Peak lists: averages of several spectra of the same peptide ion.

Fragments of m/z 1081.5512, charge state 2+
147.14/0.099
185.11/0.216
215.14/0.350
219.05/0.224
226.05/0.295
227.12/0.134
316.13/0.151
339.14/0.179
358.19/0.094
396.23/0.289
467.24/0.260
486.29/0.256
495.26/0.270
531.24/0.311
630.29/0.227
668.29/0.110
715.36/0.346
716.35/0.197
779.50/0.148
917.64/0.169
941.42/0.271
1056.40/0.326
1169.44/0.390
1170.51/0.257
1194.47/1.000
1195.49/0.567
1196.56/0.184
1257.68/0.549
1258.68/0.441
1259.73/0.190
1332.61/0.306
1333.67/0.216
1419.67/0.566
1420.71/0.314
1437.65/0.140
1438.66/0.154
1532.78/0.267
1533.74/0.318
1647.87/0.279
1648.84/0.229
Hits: {"AGALM(ox)AVLSYLDFFSTGVQR": "90%"}
Formula: C98H152N24O29S | Calculated mass: 2161.0878 Da | Explained intensity: 36% | Bonds covered: 7 of 19
Peak annotations:
531.24	b6
630.29	b7
715.36	a8
941.42	y8
1056.40	y9
1169.44	y10
1170.51	y10 isotope
1332.61	y11
1333.67	y11 isotope
1419.67	y12
1420.71	y12 isotope
1532.78	y13
1533.74	y13 isotope

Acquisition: The specimen is from Zea mays. The fragments were produced by HCD. MS2 resolution: low (0.5 m/z tolerance).